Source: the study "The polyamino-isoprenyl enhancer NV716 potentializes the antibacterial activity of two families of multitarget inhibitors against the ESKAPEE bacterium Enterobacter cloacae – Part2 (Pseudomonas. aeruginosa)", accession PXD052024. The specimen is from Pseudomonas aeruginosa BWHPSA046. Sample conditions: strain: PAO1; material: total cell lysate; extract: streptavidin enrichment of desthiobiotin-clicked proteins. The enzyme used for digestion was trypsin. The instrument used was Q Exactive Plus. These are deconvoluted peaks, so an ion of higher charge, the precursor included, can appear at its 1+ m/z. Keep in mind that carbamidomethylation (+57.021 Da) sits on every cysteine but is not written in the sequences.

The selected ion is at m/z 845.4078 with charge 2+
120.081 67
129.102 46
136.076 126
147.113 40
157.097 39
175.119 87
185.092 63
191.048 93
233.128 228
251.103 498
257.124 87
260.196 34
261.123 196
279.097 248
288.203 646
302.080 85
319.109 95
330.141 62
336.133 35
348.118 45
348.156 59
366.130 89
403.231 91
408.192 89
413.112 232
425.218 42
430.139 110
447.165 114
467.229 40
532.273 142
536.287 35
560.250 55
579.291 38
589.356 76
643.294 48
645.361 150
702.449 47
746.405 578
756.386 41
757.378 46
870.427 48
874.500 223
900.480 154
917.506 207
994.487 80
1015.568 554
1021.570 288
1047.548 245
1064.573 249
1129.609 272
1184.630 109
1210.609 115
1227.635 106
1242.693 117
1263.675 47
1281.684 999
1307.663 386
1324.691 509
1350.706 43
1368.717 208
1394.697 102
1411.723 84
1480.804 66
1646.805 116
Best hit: DYSPYFK[+43.0058]TIEDLR - 90%
Theoretical neutral mass: 1688.8046 Da; Intensity explained: 55%; Bond coverage: 11 of 12; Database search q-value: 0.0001
Matched peaks: y1 (175.12), y2 (288.20), y3 (403.23), y4 (532.27), y5 (645.36), y6 (746.41), y7 (917.51), y8 (1064.57), y9 (1227.64), y10 (1324.69), y11 (1411.72), b2 (279.10), b3 (366.13), y7-NH3 (900.48), y8-NH3 (1047.55), y9-NH3 (1210.61), y10-NH3 (1307.66), y11-NH3 (1394.70), b3-H2O (348.12), a2 (251.10), int(SP-CO) (157.10), int(SP) (185.09), int(PY-CO) (233.13), int(PY) (261.12), int(YSP) (348.16), int(PYF) (408.19), int(PYFK[+43.0058]) (579.29), imm(F) (120.08), imm(Y) (136.08)